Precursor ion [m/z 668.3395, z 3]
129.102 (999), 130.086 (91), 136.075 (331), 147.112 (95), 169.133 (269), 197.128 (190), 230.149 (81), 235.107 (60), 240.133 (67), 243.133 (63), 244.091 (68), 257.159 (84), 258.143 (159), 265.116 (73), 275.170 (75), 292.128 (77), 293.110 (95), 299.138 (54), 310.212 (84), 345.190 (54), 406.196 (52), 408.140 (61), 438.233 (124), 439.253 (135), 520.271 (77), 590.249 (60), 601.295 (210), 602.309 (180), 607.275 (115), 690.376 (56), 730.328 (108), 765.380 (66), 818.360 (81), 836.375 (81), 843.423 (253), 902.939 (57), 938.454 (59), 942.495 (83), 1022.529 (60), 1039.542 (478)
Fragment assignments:
147.112 y(1)
275.170 y(2)
438.233 y(3)
601.295 y(4)
843.423 y(6)
942.495 y(7)
1039.542 y(8)
520.271 y(8)^2
607.275 b(5)
836.375 b(7)
129.102 y(1)-18
130.086 y(1)-17
257.159 y(2)-18
258.143 y(2)-17
345.190 b(3)-18
590.249 b(5)-17
818.360 b(7)-18
169.133 internal PV-28
197.128 internal PV
230.149 internal TK
235.107 internal AY
243.133 internal LE
244.091 internal DQ
265.116 internal YE-28
292.128 internal YQ
293.110 internal YE
310.212 internal PVL
406.196 internal LEY
408.140 internal YED
439.253 internal PVLE
765.380 internal PVLEYY
136.075 Y immonium
Suggested sequence: KAYEDQTKPVLEYYQK, very strong, 99%
PTMs: none; Explained intensity: 88%; Bond coverage: 9 of 15; Source protein: GTP:AMP phosphotransferase AK3, mitochondrial (AK3, Q9UIJ7); Position in protein: 174-189; Observed mass: 2001.997 Da

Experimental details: The sample was obtained from Homo sapiens. The spectra were recorded with HCD fragmentation.